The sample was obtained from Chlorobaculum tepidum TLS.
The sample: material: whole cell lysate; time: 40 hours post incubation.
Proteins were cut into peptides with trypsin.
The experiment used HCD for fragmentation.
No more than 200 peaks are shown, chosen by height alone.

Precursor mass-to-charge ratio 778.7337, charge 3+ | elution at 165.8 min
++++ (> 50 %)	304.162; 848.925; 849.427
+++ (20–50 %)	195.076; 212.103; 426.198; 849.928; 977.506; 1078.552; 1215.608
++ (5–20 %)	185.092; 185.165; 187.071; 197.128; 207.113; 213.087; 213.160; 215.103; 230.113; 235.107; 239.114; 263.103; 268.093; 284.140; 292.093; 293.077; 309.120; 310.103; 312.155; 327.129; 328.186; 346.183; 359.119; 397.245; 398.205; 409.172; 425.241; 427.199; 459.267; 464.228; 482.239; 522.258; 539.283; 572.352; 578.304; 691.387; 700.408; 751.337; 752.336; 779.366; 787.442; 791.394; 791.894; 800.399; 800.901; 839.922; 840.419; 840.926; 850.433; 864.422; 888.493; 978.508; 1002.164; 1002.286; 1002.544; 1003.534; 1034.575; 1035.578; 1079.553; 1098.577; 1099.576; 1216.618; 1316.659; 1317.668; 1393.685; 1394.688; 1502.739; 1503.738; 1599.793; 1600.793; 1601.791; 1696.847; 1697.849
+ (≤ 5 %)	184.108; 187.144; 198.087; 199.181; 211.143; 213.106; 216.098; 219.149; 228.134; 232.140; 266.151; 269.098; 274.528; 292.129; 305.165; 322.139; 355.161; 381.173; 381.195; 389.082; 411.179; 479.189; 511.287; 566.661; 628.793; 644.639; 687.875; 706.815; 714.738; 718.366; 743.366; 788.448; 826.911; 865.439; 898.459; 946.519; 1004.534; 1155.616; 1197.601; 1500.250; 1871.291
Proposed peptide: NPDVIVPPWTHTLLFQGDER (0.99)
Elemental formula: C107H160N28O31
Theoretical neutral mass: 2333.1804 Da
Share of listed intensity explained: 71%
Bond coverage: 14 of 19
Taxon: Chlorobaculum tepidum
Observed mass: 2333.179 Da
Residues the ladder does not order: N1-P2, F15-D18, E19-R20
Marked peaks: 304.162 (y2 +ER); 751.337 (y6); 864.422 (y7 +L); 977.506 (y8 +L); 1078.552 (y9 +T); 1215.608 (y10 +H); 1316.659 (y11 +T); 1502.739 (y12 +W); 1599.793 (y13 +P); 800.399 (y13(2+)); 1696.847 (y14 +P); 848.925 (y14(2+)); 898.459 (y15(2+) +V); 212.103 (b2 +NP); 327.129 (b3 +D); 426.198 (b4 +V); 539.283 (b5 +I); 1197.601 (y10-H2O); 743.366 (y12-NH3(2+)); 791.394 (y13-H2O(2+)); 839.922 (y14-H2O(2+)); 195.076 (b2-NH3); 309.120 (b3-H2O); 310.103 (b3-NH3); 409.172 (b4-NH3); 522.258 (b5-NH3); 184.108 (a2); 398.205 (a4); 511.287 (a5); 185.092 (internal-PD-CO); 185.165 (internal-VI-CO); 197.128 (internal-VP); 213.087 (internal-PD); 213.160 (internal-VI); 215.103 (internal-DV); 239.114 (internal-TH); 284.140 (internal-PW); 312.155 (internal-PDV); 328.186 (internal-DVI); 381.195 (internal-PPW); 425.241 (internal-PDVI); 482.239 (internal-PPWT); 213.106 (b2 iso1); 305.165 (y2 iso1); 427.199 (b4 iso1); 752.336 (y6 iso1); 791.894 (y13-H2O(2+) iso1); 800.901 (y13(2+) iso1); 840.419 (y14-H2O(2+) iso1); 840.926 (y14-H2O(2+) iso2); 849.427 (y14(2+) iso1); 849.928 (y14(2+) iso2); 850.433 (y14(2+) iso3); 978.508 (y8 iso1); 1079.553 (y9 iso1); 1216.618 (y10 iso1); 1317.668 (y11 iso1); 1503.738 (y12 iso1); 1600.793 (y13 iso1); 1601.791 (y13 iso2); 1697.849 (y14 iso1)
Probable second peptide in the scan: AYGDPAFEYFGINTSQLINGR/3 at m/z 778.38, with 232.140 (y2); 235.107 (b2); 292.129 (b3); 346.183 (y3); 459.267 (y4); 572.352 (y5); 700.408 (y6); 787.442 (y7); 888.493 (y8)